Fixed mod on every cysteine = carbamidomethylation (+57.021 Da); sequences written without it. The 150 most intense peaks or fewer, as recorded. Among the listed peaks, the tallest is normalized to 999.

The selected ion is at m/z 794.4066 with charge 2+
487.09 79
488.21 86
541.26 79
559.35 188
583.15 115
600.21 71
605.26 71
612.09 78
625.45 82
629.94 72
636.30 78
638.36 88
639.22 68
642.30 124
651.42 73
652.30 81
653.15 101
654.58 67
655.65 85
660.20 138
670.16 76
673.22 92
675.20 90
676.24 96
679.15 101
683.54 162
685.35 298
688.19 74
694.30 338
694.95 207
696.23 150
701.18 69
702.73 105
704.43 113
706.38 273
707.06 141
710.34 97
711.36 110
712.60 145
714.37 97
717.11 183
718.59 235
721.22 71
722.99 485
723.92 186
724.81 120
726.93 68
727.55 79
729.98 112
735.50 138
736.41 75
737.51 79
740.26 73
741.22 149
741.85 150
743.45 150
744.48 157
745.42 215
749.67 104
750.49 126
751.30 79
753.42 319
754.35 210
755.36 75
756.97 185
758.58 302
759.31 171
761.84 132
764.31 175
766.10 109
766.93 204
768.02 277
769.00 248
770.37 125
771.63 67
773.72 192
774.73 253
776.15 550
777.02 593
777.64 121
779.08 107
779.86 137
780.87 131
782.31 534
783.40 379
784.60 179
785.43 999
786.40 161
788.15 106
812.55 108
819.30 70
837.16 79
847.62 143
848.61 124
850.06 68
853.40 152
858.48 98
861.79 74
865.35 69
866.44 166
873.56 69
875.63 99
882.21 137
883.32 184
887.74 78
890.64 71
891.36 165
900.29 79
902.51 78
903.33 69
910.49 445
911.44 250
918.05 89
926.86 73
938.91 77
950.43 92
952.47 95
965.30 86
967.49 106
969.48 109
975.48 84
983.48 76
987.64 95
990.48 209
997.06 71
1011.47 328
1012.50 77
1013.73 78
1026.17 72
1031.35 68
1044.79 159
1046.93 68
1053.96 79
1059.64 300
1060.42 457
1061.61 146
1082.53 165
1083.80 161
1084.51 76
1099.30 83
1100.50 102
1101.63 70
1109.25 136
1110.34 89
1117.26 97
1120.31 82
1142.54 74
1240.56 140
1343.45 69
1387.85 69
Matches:
1) SIFGTATGFTDMLVK (0.99)
Formula: C72H114N16O22S
Monoisotopic mass: 1586.8014 Da
Share of listed intensity explained: 17%
Bond coverage: 8 of 14
Neutral mass: 1586.799 Da
Residues whose order the peaks leave open: S1-I2, G4-T5, D11-K15
Annotation: b5-H2O 488.21 | b6-H2O 559.35 | y5 605.26 | y13²⁺ 694.30 | y6 706.38 | b8 735.50 | b8 13C 736.41 | parent-H2O²⁺ 785.43 | y7 853.40 | y8 910.49 | y8 13C 911.44 | b10 983.48 | y9 1011.47 | y9 13C 1012.50 | y10 1082.53 | y12 1240.56

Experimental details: Digestion enzyme: trypsin. Fragmentation used: CID. Fragment masses are of low resolution, good to about 0.5 m/z.